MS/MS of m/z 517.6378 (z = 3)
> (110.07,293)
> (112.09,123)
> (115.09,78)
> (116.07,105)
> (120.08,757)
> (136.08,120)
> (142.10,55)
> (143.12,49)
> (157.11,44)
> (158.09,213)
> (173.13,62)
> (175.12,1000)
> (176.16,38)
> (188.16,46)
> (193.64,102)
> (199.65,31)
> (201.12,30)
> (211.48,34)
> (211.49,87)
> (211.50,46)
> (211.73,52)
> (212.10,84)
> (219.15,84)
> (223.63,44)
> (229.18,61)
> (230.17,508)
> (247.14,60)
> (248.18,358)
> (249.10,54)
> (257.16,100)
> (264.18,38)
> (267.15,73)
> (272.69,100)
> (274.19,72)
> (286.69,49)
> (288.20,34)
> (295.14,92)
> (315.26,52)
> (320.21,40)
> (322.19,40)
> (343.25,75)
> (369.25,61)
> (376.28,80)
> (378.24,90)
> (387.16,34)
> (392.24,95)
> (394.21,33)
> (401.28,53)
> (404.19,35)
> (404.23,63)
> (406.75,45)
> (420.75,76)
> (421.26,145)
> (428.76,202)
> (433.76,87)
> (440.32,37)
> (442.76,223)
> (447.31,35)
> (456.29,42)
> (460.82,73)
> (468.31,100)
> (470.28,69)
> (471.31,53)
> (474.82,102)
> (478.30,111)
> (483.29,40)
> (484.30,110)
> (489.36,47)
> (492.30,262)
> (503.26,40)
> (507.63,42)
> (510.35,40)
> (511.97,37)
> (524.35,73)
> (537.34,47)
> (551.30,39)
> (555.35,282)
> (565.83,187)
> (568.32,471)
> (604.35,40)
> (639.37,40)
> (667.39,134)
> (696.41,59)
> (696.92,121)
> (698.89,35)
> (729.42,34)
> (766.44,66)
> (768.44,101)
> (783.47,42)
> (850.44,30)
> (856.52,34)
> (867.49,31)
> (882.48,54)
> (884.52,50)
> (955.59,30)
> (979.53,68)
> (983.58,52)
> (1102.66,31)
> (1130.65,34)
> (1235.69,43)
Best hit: [+229.1629]-RVSPNTVFFVR 99%
PTMs: a TMT 6/10/11-plex tag on the N-terminus
Monoisotopic mass: 1549.8932 Da
Explained intensity: 62%
Backbone bonds with an ion: 9 of 10
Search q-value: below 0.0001
Neutral mass: 1549.892 Da
Assignments: immonium R-NH3 112.09, immonium F 120.08, y1-H2O+ 157.11, y1-NH3+ 158.09, int(TV-CO) 173.13, y1+ 175.12, b1++ 193.64, int(TV) 201.12, int(PN) 212.10, int(VF-CO) 219.15, intact tag 230.17, int(VF) 247.14, y2-NH3+ 257.16, int(FF-CO) 267.15, y2+ 274.19, b3++ 286.69, int(FF) 295.14, b5++ 392.24, int(VFF) 394.21, y3-NH3+ 404.23, y3+ 421.26, b6-H2O++ 433.76, b6++ 442.76, b2-NH3+ 468.31, b7-H2O++ 483.29, b7++ 492.30, prec-NH3+++ 511.97, y4-NH3+ 551.30, b3-NH3+ 555.35, b8++ 565.83, y4+ 568.32, b9++ 639.37, y5+ 667.39, b5-NH3+ 766.44, y6+ 768.44, b5+ 783.47, a6+ 856.52, b6-NH3+ 867.49, y7+ 882.48, b6+ 884.52, a7+ 955.59, y8+ 979.53, b7+ 983.58, a8+ 1102.66, b8+ 1130.65

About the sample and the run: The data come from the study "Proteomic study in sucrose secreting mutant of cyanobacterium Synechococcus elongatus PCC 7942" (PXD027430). The sample material stems from Synechococcus elongatus PCC 7942 = FACHB-805. Sample details: strain: PCC 7942. Digestion protease: trypsin. The spectra were recorded on Q Exactive HF.